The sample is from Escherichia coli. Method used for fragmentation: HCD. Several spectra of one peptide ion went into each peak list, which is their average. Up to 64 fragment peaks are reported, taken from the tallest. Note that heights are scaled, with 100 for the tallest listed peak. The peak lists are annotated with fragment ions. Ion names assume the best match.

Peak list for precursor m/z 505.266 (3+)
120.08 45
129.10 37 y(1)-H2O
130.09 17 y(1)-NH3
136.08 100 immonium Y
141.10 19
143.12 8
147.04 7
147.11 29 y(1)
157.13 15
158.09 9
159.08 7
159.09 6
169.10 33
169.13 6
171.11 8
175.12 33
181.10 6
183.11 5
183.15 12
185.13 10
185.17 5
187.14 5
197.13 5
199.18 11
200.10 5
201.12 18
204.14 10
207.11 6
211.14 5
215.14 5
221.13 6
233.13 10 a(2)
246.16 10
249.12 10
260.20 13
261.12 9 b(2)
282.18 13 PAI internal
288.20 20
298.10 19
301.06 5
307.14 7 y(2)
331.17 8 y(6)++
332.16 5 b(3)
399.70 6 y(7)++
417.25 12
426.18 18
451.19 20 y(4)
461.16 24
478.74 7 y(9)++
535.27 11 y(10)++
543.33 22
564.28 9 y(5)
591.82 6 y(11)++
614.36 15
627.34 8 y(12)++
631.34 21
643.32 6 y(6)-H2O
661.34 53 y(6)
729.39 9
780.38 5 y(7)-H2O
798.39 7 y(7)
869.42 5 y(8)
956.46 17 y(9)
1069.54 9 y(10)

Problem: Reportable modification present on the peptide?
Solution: Reportable modification: yes; carbamidomethylation on C13.

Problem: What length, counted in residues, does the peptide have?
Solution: 14 residues long.

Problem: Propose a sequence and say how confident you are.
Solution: YPAIISAHPIGSC[Carbamidomethyl]K, 99%